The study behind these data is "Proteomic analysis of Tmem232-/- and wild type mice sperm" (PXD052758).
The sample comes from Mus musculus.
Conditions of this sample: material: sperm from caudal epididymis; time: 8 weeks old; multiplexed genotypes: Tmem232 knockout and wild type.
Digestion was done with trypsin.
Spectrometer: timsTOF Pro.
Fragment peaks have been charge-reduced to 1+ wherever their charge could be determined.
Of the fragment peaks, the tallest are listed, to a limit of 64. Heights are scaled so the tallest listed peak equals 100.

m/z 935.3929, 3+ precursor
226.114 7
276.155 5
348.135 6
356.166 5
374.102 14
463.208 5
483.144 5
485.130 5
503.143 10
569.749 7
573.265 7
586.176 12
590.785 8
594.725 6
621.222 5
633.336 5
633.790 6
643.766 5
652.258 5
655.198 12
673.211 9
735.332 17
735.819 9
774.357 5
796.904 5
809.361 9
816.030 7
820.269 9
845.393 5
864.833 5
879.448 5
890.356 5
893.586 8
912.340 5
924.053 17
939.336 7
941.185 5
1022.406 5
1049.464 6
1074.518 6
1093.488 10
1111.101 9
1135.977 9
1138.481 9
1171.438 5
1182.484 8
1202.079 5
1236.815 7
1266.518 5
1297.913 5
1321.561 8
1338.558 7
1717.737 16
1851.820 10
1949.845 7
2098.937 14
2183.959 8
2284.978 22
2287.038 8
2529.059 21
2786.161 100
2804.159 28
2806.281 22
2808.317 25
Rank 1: QM(+15.99)DETSFTMTFFGQGYSHGTC(+57.02)VEK, 0.90
Modifications: oxidation on M2 and carbamidomethylation on C21
Molecular formula: C120H174N30O42S3
Monoisotopic mass: 2803.1564 Da
Precursor mass error: +0.2 ppm
Protein: Saccharopine dehydrogenase-like oxidoreductase (Sccpdh, Q8R127)
Position in protein: 330-353
Neutral mass: 2803.157 Da
Order taken from the database: M2-E4, S6-F7, T8-M9, T10-F11, F12-V22, E23-K24
Peaks accounted for:
226.114 7 ?
276.155 5 y2
348.135 6 ?
356.166 5 ?
374.102 14 b3-NH3
463.208 5 ?
483.144 5 ?
485.130 5 ?
503.143 10 b4-NH3
569.749 7 ?
573.265 7 ?
586.176 12 ?
590.785 8 ?
594.725 6 ?
621.222 5 b5
633.336 5 ?
633.790 6 ?
643.766 5 ?
652.258 5 ?
655.198 12 ?
673.211 9 ?
735.332 17 y13(2+)
735.819 9 ?
774.357 5 ?
796.904 5 ?
809.361 9 ?
816.030 7 ?
820.269 9 ?
845.393 5 ?
864.833 5 ?
879.448 5 ?
890.356 5 ?
893.586 8 ?
912.340 5 ?
924.053 17 ?
939.336 7 b8-NH3
941.185 5 ?
1022.406 5 ?
1049.464 6 ?
1074.518 6 ?
1093.488 10 ?
1111.101 9 ?
1135.977 9 ?
1138.481 9 ?
1171.438 5 b10-NH3
1182.484 8 ?
1202.079 5 ?
1236.815 7 ?
1266.518 5 ?
1297.913 5 ?
1321.561 8 ?
1338.558 7 y23(2+)
1717.737 16 y15
1851.820 10 ?
1949.845 7 y17
2098.937 14 ?
2183.959 8 y19
2284.978 22 y20
2287.038 8 ?
2529.059 21 b22
2786.161 100 ?
2804.159 28 parent
2806.281 22 ?
2808.317 25 ?